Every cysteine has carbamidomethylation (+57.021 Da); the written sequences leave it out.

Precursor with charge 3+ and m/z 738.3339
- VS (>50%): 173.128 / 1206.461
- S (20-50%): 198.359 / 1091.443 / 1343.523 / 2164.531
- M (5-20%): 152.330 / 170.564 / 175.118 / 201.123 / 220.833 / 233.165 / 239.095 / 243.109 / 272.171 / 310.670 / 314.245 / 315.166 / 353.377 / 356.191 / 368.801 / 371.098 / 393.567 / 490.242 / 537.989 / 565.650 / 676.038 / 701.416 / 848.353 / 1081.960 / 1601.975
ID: SLQNLSNLHDGADDENSMPR (90%)
Mods: none | Chemical formula: C88H141N29O36S | Theoretical neutral mass: 2211.9815 Da | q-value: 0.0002 | Measured neutral mass: 2211.980 Da
Matched peaks: a2 = 173.128 | y1 = 175.118 | b2 = 201.123 | int. QN = 243.109 | y2 = 272.171 | int. NLS = 315.166 | int. LQN = 356.191 | y4 = 490.242 | y7 = 848.353 | y10 = 1091.443 | y11 = 1206.461 | y12 = 1343.523

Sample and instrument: Sample source (organism): Schistosoma mansoni. Sample conditions: material: esophageal fragment of adult worm; time: adult, 45 days after mouse infection. Digest: trypsin. MS used: Q Exactive HF.